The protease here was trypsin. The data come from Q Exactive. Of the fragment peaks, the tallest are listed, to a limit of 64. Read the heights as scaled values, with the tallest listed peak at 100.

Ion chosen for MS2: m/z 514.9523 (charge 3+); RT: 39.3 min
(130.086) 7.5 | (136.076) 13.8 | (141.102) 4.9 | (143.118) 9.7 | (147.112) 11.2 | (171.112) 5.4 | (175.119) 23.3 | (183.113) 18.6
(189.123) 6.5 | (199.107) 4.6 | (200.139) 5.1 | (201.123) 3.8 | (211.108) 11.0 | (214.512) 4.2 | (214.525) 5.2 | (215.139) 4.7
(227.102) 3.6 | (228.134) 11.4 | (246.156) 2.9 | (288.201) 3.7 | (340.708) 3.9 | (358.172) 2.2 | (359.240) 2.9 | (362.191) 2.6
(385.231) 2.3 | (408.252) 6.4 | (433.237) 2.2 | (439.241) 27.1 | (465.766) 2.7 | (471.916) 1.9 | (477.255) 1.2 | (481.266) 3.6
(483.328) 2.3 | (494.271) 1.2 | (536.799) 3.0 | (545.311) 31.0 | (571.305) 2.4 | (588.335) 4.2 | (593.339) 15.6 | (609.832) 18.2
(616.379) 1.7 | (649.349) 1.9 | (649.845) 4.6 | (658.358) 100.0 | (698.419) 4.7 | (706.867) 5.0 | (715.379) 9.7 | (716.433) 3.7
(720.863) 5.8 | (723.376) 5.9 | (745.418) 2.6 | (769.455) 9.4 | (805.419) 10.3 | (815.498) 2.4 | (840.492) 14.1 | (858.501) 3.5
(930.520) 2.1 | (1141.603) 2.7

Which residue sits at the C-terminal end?
Arginine, i.e. R.

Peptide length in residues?
The peptide is 13 residues long.

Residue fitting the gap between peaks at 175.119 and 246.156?
A gap of 71.037 fits alanine (A), residue mass 71.037.

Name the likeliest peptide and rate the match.
LNPEKRPN[Deamidated]SFLAR
P(correct): 98%

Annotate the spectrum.
y(1) = 175.12 | int. PE-CO = 199.11 | a(2) = 200.14 | b(2)-NH3 = 211.11 | int. PE = 227.10 | b(2) = 228.13 | y(2) = 246.16 | y(3) = 359.24 | y(11) 3+ = 439.24 | y(12) 3+ = 477.26 | y(8) 2+ = 481.27 | y(9)-NH3 2+ = 536.80 | y(9) 2+ = 545.31 | y(5) = 593.34 | y(10) 2+ = 609.83 | b(11) 2+ = 649.35 | y(11)-NH3 2+ = 649.85 | y(11) 2+ = 658.36 | y(12)-NH3 2+ = 706.87 | y(12) 2+ = 715.38 | int. PEKRPN[Deamidated] = 723.38 | y(7) = 805.42